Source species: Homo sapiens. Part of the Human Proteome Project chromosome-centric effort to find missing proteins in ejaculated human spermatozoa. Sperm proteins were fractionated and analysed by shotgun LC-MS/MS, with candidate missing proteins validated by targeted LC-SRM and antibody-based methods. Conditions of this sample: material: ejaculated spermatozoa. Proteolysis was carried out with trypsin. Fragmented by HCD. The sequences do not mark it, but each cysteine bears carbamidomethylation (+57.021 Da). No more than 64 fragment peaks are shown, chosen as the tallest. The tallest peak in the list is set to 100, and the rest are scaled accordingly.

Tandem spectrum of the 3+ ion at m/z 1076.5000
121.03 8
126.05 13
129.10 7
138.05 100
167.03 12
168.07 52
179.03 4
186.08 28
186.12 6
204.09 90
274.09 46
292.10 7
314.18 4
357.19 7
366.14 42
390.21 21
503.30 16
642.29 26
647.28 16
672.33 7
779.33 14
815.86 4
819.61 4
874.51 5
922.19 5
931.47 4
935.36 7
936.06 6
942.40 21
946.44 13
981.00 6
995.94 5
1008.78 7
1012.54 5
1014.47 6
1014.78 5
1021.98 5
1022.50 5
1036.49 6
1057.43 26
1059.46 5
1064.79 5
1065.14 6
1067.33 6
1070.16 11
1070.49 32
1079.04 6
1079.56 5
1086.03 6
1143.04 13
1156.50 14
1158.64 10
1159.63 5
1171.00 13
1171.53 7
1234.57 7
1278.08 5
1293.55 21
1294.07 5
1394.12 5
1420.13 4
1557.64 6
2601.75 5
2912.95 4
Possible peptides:
1. GKQQTESKGSFSIQYTYHVDANDHDQSR as its M+1 isotope | 90%
Elemental formula: C136H204N42O50 | Theoretical neutral mass: 3225.4711 Da | Backbone bonds with an ion: 11 of 27 | Taxon: Homo sapiens | Measured neutral mass: 3226.478 Da (M+1 peak)
Explained peaks: {"b2": 186.12, "b3": 314.18, "y3": 390.21, "y5": 642.29, "y11²⁺": 647.28, "b6": 672.33, "y13²⁺": 779.33, "y8": 942.40, "b10-NH3": 1014.47, "y9": 1057.43, "precursor-H2O³⁺": 1070.16, "precursor-NH3³⁺": 1070.49, "b20²⁺": 1143.04, "y10": 1156.50, "y21²⁺": 1234.57, "y22²⁺": 1278.08, "y11": 1293.55, "y13": 1557.64}